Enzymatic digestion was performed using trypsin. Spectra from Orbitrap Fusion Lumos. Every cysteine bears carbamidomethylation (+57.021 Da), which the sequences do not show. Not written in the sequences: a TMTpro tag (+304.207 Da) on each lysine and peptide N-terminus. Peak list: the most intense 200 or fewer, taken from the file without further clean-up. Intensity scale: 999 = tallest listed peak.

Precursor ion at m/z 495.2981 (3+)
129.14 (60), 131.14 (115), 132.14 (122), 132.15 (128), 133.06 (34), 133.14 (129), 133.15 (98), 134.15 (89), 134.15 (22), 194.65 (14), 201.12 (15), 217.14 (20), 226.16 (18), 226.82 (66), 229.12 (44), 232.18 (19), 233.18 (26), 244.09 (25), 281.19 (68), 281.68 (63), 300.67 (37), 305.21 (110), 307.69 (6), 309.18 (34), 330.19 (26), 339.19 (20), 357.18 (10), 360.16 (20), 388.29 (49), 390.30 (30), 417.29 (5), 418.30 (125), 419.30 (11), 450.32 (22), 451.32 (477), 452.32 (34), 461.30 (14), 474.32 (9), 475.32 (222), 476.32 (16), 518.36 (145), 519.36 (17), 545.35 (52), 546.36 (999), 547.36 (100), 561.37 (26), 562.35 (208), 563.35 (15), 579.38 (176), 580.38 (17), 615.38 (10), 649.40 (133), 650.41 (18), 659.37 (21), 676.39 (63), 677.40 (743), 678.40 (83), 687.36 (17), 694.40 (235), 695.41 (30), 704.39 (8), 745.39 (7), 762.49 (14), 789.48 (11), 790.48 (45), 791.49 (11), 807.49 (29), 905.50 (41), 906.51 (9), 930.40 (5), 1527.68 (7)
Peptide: LGAMLDQK
Certainty: high
Modified residues: only the fixed ones
Molecular formula: C53[13C]14H116N12[15N]4O18S
Precursor error: -0.0 ppm
Explained intensity: 90%
Neutral mass: 1482.872 Da
Order not fixed by the main ion series: none
What each peak is:
129.14 reporter
131.14 reporter
132.14 reporter
132.15 reporter
133.14 reporter
133.15 reporter
134.15 reporter
134.15 reporter
201.12 internal LD-CO
226.16 y1 2+
229.12 internal LD
244.09 internal DQ
281.68 y2-NH3 2+
305.21 cleaved tag
339.19 y3-NH3 2+
357.18 internal LDQ
360.16 internal MLD
390.30 a1
418.30 b1
419.30 b1 iso1
451.32 y1
452.32 y1 iso1
475.32 b2
476.32 b2 iso1
518.36 a3
519.36 a3 iso1
546.36 b3
547.36 b3 iso1
561.37 y2-H2O
562.35 y2-NH3
563.35 y2-NH3 iso1
579.38 y2
580.38 y2 iso1
649.40 a4
650.41 a4 iso1
676.39 y3-H2O
677.40 b4
678.40 b4 iso1
694.40 y3
695.41 y3 iso1
762.49 a5
789.48 y4-H2O
790.48 b5
791.49 b5 iso1
807.49 y4
905.50 b6
906.51 b6 iso1